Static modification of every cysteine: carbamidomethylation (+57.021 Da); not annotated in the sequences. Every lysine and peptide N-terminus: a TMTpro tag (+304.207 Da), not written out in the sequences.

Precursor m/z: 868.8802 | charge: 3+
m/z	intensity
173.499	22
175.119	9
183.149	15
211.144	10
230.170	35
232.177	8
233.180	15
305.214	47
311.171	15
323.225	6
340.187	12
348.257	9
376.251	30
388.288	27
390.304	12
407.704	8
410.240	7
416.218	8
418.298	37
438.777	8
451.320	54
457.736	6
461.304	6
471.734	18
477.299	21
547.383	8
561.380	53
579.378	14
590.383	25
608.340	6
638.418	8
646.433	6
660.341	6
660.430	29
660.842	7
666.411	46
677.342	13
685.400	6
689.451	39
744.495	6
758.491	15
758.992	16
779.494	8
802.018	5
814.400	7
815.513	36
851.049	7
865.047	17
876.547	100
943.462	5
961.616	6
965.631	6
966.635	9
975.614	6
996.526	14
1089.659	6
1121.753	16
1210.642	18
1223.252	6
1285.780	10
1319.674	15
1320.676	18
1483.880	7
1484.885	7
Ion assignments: 183.149 internal-PI-CO, 211.144 internal-PI, 305.214 tag ion, 311.171 internal-PVN, 348.257 a_1, 376.251 b_1, 410.240 internal-PVNV, 438.777 y_5++, 451.320 y_1, 477.299 b_2, 561.380 b_5++, 579.378 y_2, 590.383 b_3, 608.340 internal-PTPVNV, 660.430 b_7++, 666.411 y_3, 685.400 y_10-NH3++, 689.451 b_4, 758.491 b_9++, 758.992 b_9++ isotope, 779.494 y_4, 815.513 b_10++, 865.047 b_11++, 876.547 y_5, 975.614 y_6, 1089.659 y_7, 1121.753 b_5, 1285.780 y_9, 1483.880 y_11, 1484.885 y_11 isotope
Call: ATLVKPTPVNVPISQK - 99%
Calculated mass: 2603.6196 Da
Bonds covered: 13 of 15
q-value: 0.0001
Neutral mass: 2603.619 Da

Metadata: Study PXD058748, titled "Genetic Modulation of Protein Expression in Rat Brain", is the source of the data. The biological material was derived from Rattus norvegicus. The sample: material: whole brain. Protein cleavage by trypsin. Mass spectrometer: Orbitrap Fusion. Fragmentation method: HCD.